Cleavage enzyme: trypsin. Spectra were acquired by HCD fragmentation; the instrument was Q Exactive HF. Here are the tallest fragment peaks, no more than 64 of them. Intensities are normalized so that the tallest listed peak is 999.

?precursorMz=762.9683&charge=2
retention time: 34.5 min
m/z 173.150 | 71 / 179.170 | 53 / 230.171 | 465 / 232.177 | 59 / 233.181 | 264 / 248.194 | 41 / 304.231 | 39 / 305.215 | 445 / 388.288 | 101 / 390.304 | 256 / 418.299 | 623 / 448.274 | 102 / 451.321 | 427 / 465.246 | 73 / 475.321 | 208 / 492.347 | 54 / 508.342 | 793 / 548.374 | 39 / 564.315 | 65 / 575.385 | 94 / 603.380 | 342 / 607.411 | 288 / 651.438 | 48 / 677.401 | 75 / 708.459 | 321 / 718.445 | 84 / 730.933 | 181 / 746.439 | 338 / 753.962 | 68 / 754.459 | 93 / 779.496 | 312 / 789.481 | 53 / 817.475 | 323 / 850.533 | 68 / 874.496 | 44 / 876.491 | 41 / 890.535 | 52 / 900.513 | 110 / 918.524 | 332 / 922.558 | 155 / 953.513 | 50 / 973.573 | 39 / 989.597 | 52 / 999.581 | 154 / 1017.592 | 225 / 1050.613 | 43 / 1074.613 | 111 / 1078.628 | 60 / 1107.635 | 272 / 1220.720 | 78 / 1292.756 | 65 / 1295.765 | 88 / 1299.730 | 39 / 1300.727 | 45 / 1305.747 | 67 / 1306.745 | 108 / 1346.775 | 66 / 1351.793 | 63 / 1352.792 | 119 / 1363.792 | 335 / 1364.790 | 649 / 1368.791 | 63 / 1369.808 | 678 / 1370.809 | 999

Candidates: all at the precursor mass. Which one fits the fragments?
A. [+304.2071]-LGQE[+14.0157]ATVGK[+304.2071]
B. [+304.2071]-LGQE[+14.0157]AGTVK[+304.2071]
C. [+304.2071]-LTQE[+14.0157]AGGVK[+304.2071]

Option: A; peptide: [+304.2071]-LGQE[+14.0157]ATVGK[+304.2071]. b and y ions matched: 16 for A, 14 for B and 6 for C.

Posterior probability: 90%
Assigned peaks: 305.215 (intact tag) | 390.304 (a1) | 418.299 (b1) | 451.321 (y1) | 475.321 (b2) | 508.342 (y2) | 575.385 (a3) | 603.380 (b3) | 607.411 (y3) | 708.459 (y4) | 718.445 (a4) | 746.439 (b4) | 753.962 (precursor-H2O^2+) | 754.459 (precursor-NH3^2+) | 779.496 (y5) | 789.481 (a5) | 817.475 (b5) | 890.535 (a6) | 900.513 (b6-H2O) | 918.524 (b6) | 922.558 (y6) | 989.597 (a7) | 999.581 (b7-H2O) | 1017.592 (b7) | 1050.613 (y7) | 1074.613 (b8) | 1107.635 (y8)